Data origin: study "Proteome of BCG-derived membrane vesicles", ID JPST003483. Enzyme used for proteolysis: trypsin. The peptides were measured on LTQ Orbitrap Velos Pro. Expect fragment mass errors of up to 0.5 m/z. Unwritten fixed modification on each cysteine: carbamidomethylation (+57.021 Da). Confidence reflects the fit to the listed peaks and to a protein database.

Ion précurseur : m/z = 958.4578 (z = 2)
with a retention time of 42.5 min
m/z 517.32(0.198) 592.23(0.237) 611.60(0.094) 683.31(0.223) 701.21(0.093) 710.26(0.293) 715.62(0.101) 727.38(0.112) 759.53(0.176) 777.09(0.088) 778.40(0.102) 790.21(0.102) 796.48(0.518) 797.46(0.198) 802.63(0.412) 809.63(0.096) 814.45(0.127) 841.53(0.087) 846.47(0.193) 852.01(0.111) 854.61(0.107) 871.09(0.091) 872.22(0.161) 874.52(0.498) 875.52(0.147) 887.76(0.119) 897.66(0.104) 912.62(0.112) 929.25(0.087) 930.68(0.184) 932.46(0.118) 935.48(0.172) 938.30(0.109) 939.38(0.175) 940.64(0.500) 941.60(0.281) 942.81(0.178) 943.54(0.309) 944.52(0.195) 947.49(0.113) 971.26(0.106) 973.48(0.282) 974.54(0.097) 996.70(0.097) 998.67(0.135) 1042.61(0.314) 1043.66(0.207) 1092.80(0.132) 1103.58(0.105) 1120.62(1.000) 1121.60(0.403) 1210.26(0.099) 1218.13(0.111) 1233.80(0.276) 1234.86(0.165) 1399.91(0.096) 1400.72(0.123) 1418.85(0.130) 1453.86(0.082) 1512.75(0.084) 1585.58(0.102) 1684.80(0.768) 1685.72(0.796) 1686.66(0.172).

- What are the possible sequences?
  - [Gln->pyro-Glu]-QNSPCIIFVDEIDAVGR | probable, 90%

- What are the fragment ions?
  517.32: y5
759.53: y7
874.52: y8
973.48: y9
1120.62: y10
1233.80: y11
802.63: y14^2
683.31: b6
796.48: b7
943.54: b8
1042.61: b9
1684.80: b15
1103.58: y10-NH3
778.40: b7-H2O
797.46: b7 13C
875.52: y8 13C
944.52: b8 13C
974.54: y9 13C
1043.66: b9 13C
1121.60: y10 13C
1234.86: y11 13C
1685.72: b15 13C

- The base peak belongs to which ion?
  The ion y10 accounts for m/z 1120.62: the last 10 residues (FVDEIDAVGR), charge 1+.

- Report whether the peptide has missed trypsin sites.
  There are none.

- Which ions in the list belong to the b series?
  b6, b7, b8, b9 and b15.

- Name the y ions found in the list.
  y5, y7, y8, y9, y10, y11 and y14.